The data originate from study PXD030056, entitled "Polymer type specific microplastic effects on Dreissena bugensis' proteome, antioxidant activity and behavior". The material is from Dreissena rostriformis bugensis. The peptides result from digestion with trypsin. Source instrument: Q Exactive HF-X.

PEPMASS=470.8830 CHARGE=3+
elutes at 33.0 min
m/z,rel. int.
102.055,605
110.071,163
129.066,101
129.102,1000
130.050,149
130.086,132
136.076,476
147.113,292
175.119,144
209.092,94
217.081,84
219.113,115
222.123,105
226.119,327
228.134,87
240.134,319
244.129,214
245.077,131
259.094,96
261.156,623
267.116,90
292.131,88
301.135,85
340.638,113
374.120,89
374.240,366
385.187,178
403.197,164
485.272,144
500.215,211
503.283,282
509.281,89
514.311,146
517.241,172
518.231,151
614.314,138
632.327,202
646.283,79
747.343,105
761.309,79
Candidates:
  EKYNEDEELNK: 99%
PTMs: none
Bonds covered: 5 of 10
Source protein: Histidine kinase/HSP90-like ATPase domain-containing protein (DPMN_094843, A0A9D4L5F0)
Location: 272-282
Precursor neutral mass: 1409.627 Da
Residues the ladder does not order: E1-D6
Labelled peaks: 102.06 a1, 129.10 y1-18, 130.09 y1-17, 136.08 imm Y, 147.11 y1, 217.08 int. ED-28, 228.13 int. LN, 240.13 b2-18, 244.13 y2-17, 245.08 int. ED, 259.09 int. EE, 261.16 y2, 374.12 int. EDE, 374.24 y3, 403.20 b3-18, 485.27 y4-18, 503.28 y4, 517.24 b4-18, 614.31 y5-18, 632.33 y5, 646.28 b5-18, 761.31 b6-18